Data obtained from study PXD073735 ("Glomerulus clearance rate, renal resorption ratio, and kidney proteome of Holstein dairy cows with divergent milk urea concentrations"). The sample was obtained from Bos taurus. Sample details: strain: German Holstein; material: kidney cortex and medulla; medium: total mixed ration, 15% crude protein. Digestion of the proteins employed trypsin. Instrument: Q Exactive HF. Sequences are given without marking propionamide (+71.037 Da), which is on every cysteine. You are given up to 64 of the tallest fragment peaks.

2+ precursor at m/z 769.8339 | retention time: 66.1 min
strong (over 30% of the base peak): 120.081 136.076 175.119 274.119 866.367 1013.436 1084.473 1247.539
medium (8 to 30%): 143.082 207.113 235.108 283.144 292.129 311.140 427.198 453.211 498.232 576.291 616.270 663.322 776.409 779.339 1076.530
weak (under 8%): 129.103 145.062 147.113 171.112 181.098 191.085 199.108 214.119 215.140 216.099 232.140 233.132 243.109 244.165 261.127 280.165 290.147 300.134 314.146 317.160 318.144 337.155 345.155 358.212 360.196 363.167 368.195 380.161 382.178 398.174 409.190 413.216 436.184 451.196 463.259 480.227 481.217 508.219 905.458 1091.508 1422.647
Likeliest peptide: GSFYAFSYYYDR - 99%
Modified residues: none | Elemental formula: C75H91N15O21 | Monoisotopic mass: 1537.6514 Da | Precursor error: +1.2 ppm | Intensity explained: 71% | Bond coverage: 10 of 11 | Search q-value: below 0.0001 | Source protein: Ectonucleoside triphosphate diphosphohydrolase 5 (ENTPD5, E1BPW0) | Neutral mass: 1537.653 Da | Residues whose order the peaks leave open: G1-S2
Marked peaks: 175.119: y1, 290.147: y2, 453.211: y3, 616.270: y4, 779.339: y5, 866.367: y6, 1013.436: y7, 1084.473: y8, 1247.539: y9, 145.062: b2, 292.129: b3, 436.184: y3-NH3, 274.119: b3-H2O, 508.219: b5-H2O, 207.113: internal SF-CO, 235.108: internal SF, 283.144: internal FY-CO, 311.140: internal FY, 380.161: internal SFY-H2O, 382.178: internal FYA, 398.174: internal SFY, 120.081: Imm-F, 136.076: Imm-Y